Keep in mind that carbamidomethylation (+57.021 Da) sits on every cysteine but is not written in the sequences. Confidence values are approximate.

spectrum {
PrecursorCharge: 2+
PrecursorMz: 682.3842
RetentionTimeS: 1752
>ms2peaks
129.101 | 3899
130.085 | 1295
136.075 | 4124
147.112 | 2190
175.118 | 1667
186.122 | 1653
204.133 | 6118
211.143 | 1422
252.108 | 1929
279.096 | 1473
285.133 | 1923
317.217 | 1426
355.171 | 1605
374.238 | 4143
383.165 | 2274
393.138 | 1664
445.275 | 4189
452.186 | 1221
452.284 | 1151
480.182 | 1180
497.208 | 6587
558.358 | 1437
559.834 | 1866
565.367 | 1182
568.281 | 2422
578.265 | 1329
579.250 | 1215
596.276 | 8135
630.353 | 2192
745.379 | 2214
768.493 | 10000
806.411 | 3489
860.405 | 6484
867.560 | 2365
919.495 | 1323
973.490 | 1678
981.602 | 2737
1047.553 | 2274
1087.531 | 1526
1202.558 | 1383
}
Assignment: SGTHNVPLIAGLGK
Probability correct: 0.99
Could also be: none
PTMs: none
Elemental formula: C60H102N18O18
Calculated mass: 1362.7619 Da
Taxon: Flavobacterium johnsoniae
Residues whose order the peaks leave open: S1-T3, P7-L8
Fragment ions:
mz,ion
147.112,y1
204.133,y2
317.217,y3
374.238,y4
445.275,y5
558.358,y6
768.493,y8
867.560,y9
981.602,y10
559.834,y11++
383.165,b4
497.208,b5
596.276,b6
806.411,b8
919.495,b9
1047.553,b11
129.101,y1-H2O
130.085,y1-NH3
186.122,y2-H2O
630.353,y13-NH3++
480.182,b5-NH3
578.265,b6-H2O
579.250,b6-NH3
355.171,a4
568.281,a6
211.143,PL internal
252.108,HN internal
452.284,PLIAG internal
565.367,PLIAGL internal

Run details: The sample originates from Flavobacterium johnsoniae UW101. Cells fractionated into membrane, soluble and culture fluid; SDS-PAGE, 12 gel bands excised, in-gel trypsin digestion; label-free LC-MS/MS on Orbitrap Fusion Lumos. Digestion of the proteins employed trypsin. Instrument: Orbitrap Fusion Lumos.